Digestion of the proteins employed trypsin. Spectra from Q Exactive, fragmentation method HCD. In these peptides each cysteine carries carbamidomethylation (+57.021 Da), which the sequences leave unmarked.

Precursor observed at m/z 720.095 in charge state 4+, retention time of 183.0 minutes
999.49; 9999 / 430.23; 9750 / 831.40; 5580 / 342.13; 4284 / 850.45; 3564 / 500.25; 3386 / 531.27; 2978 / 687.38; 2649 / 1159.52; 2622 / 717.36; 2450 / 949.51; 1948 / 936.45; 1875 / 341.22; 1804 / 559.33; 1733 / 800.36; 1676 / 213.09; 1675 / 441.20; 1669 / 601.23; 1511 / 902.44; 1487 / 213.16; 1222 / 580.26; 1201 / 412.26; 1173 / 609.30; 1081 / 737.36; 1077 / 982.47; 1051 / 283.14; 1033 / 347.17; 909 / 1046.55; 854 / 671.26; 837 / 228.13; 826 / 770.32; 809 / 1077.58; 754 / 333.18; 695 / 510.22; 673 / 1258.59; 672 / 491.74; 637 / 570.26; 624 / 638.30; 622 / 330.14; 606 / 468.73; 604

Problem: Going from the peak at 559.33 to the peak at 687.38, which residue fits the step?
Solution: The match is glutamine (Q): gap 128.05, residue mass 128.06.

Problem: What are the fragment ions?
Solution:
y3 +GEK 333.18
y4 +P 430.23
y5 +T 531.27
y6 +W 717.36
y7 +N 831.40
y8 +A 902.44
y9 +P 999.49
y9²⁺ 500.25
y10 +C 1159.52
y10²⁺ 580.26
y11 +V 1258.59
y14²⁺ +PDE 800.36
b2 +VL 213.16
b3 +Q 341.22
b5 +AF 559.33
b6 +Q 687.38
b7 +Y 850.45
b8 +V 949.51
b9 +Q 1077.58
y9-NH3 982.47
y9-NH3²⁺ 491.74
internal PD 213.09
internal VQ 228.13
internal PAN 283.14
internal QSN 330.14
internal PDE 342.13
internal QAF 347.17
internal PDEV 441.20
internal PANWT 570.26
internal PDEVC 601.23

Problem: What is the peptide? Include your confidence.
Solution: VLQAFQYVQSNPDEVCPANWTPGEK (prob. 0.99)